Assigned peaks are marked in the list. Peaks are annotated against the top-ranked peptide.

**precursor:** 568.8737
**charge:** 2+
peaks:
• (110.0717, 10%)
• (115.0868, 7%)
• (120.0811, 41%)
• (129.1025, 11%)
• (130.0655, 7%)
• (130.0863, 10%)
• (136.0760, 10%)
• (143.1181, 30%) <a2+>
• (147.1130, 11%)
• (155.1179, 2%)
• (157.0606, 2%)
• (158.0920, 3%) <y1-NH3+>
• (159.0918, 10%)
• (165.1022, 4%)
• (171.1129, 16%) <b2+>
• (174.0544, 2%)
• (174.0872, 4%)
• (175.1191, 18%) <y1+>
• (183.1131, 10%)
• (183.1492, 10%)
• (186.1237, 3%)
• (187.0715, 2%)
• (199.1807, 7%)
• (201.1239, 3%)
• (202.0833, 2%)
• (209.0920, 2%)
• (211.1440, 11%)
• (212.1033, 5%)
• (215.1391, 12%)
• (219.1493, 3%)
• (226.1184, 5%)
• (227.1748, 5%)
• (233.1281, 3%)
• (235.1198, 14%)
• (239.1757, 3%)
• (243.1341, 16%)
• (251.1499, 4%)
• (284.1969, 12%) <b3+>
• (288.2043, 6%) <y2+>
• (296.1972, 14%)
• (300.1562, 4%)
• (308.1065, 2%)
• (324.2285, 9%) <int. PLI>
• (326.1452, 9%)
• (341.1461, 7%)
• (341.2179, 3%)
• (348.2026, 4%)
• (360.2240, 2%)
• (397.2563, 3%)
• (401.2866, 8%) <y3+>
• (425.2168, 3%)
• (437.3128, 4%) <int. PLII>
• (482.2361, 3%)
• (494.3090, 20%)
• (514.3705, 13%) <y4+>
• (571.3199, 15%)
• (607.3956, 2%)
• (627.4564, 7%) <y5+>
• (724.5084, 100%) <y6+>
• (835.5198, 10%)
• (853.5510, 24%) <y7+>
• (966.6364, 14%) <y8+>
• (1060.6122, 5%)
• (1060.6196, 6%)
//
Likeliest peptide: GIIEPLIILR, high
Modified residues: none; Molecular formula: C54H97N13O13; Theoretical neutral mass: 1135.7329 Da; Error: -0.0 ppm; Explained intensity: 42%; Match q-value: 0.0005

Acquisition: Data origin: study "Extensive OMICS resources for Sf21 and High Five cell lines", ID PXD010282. Organisms in this study: Spodoptera frugiperda and Trichoplusia ni. Experimental condition: strain: Sf21; material: cells; extract: tryptic peptides, high pH reversed-phase prefractionated; method: MaxQuant Andromeda peak list, HCD FTMS. Digestion enzyme: trypsin. Charge deconvolution was applied to those fragments whose charge was readable.